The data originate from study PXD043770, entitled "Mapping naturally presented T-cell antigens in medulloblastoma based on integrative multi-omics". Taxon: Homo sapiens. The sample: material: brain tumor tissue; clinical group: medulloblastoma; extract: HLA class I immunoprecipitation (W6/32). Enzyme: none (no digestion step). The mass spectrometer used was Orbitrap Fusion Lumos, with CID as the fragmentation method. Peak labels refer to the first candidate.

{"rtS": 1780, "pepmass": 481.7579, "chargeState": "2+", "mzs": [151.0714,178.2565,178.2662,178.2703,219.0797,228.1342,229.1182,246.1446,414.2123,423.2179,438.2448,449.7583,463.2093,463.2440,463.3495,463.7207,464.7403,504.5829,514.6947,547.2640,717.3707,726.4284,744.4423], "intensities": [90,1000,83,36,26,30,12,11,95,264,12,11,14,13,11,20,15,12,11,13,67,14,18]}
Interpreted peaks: 219.0797 is b2, 228.1342 is y2-H2O, 229.1182 is y2-NH3, 246.1446 is y2, 414.2123 is b8-H2O++, 423.2179 is b8++, 449.7583 is parent-CH4SO++, 547.2640 is b5, 717.3707 is b7, 726.4284 is y7-H2O, 744.4423 is y7
Best candidate: M[Oxidation]ATRAGLQV, confident, 99%
Modifications: oxidation on M1; Chemical formula: C39H71N13O13S; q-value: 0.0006; Protein: Rho-related GTP-binding protein RhoC (RHOC, P08134); Location: 173-181; Protein's organism: Homo sapiens; Order not fixed by the main ion series: M1-A2, T3-A5, G6-L7